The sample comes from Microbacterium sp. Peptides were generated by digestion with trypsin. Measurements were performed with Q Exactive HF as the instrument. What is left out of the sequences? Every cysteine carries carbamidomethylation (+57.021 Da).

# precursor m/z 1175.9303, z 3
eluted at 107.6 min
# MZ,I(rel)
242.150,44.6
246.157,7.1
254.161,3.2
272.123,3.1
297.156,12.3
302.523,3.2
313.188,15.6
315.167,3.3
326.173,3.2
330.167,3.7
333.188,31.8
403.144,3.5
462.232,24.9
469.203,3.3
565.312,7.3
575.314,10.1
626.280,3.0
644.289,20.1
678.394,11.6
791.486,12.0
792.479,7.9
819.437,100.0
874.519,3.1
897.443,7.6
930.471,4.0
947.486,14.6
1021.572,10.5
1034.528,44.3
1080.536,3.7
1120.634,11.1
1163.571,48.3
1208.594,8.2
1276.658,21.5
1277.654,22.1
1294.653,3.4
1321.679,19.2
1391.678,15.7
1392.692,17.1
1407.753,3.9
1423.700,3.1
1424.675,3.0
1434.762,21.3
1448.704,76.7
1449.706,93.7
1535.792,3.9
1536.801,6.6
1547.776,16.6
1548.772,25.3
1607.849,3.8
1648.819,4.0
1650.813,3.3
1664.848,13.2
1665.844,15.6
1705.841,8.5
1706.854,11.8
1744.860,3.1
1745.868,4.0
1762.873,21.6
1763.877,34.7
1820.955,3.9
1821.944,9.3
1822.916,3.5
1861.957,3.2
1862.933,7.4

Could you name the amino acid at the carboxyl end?
R, that is, arginine.

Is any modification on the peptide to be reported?
None to report.

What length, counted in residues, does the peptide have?
It contains 33 residues.

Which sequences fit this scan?
1. LQASEDPRPDVIITEVGGTVGDIESQPFLESAR 0.99

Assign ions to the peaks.
b2 = 242.150, y2 = 246.157, internal-PR = 254.161, internal-VGD = 272.123, b3 = 313.188, internal-VGGT = 315.167, internal-TEV = 330.167, y3 = 333.188, internal-ASED = 403.144, y4 = 462.232, internal-PRPDV = 565.312, y5 = 575.314, b6-18 = 626.280, b6 = 644.289, internal-PRPDVI = 678.394, y7 = 819.437, b8 = 897.443, y8-17 = 930.471, y8 = 947.486, y9 = 1034.528, y10 = 1163.571, b11 = 1208.594, y11 = 1276.658, y11 iso1 = 1277.654, b12 = 1321.679, y12 = 1391.678, y12 iso1 = 1392.692, b13 = 1434.762, y13 = 1448.704, y13 iso1 = 1449.706, y14 = 1547.776, y14 iso1 = 1548.772, y15 = 1648.819, b15 = 1664.848, b15 iso1 = 1665.844, y16 = 1705.841, y32(2+) = 1706.854, y17-18 = 1744.860, y17-18 iso1 = 1745.868, y17 = 1762.873, y17 iso1 = 1763.877, b17 = 1820.955

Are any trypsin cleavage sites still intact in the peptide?
Missed sites: 0.

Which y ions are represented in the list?
y2, y3, y4, y5, y7, y8, y9, y10, y11, y12, y13, y14, y15, y16, y17 and y32.

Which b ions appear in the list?
b2, b3, b6, b8, b11, b12, b13, b15 and b17.

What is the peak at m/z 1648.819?
It is y15 at m/z 1648.819: the last 15 residues (TVGDIESQPFLESAR), charge 1+.